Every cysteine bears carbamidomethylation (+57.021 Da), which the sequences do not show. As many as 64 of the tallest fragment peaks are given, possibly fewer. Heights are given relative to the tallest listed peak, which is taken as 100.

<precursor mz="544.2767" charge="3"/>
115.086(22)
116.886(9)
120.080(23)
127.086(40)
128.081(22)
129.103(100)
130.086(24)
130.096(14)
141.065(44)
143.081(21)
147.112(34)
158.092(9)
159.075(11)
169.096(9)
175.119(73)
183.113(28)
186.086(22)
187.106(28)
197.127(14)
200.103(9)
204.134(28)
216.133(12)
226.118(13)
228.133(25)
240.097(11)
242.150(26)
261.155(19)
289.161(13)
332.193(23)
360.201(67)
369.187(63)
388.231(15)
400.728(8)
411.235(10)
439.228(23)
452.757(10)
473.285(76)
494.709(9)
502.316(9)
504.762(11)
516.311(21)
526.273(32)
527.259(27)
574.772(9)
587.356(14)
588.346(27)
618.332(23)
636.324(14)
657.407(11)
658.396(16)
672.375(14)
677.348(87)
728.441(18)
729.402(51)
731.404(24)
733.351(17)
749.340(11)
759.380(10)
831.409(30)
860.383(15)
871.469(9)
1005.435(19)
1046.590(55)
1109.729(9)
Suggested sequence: INSSKDDAAGQAIANR - 99%
Molecular formula: C65H111N23O26 | Monoisotopic mass: 1629.8071 Da | Share of listed intensity explained: 24% | Bond coverage: 10 of 15 | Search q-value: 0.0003
Fragment ions:
115.086(22) <none>
116.886(9) <none>
120.080(23) <none>
127.086(40) <none>
128.081(22) <none>
129.103(100) <none>
130.086(24) <none>
130.096(14) <none>
141.065(44) <none>
143.081(21) <none>
147.112(34) <none>
158.092(9) <y1-NH3>
159.075(11) <none>
169.096(9) <none>
175.119(73) <y1>
183.113(28) <none>
186.086(22) <none>
187.106(28) <none>
197.127(14) <none>
200.103(9) <internal-AAG>
204.134(28) <none>
216.133(12) <none>
226.118(13) <none>
228.133(25) <b2>
240.097(11) <none>
242.150(26) <none>
261.155(19) <none>
289.161(13) <y2>
332.193(23) <none>
360.201(67) <y3>
369.187(63) <none>
388.231(15) <none>
400.728(8) <y8++>
411.235(10) <none>
439.228(23) <none>
452.757(10) <none>
473.285(76) <y4>
494.709(9) <none>
502.316(9) <none>
504.762(11) <none>
516.311(21) <none>
526.273(32) <none>
527.259(27) <none>
574.772(9) <none>
587.356(14) <none>
588.346(27) <none>
618.332(23) <none>
636.324(14) <b13++>
657.407(11) <none>
658.396(16) <none>
672.375(14) <y6>
677.348(87) <none>
728.441(18) <none>
729.402(51) <y7>
731.404(24) <none>
733.351(17) <none>
749.340(11) <none>
759.380(10) <y15++>
831.409(30) <none>
860.383(15) <none>
871.469(9) <y9>
1005.435(19) <none>
1046.590(55) <none>
1109.729(9) <none>

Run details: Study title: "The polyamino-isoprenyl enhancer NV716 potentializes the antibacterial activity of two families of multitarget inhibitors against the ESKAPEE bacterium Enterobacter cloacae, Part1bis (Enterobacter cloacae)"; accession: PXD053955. The sample was prepared from Enterobacter cloacae. Conditions of this sample: strain: ATCC 23355; material: cell lysate; extract: streptavidin enrichment of click-labelled proteins. Digestion: trypsin. The spectra were recorded on Q Exactive Plus. Peaks come from MaxQuant's processed lists, in which most multiply charged fragments are given as 1+.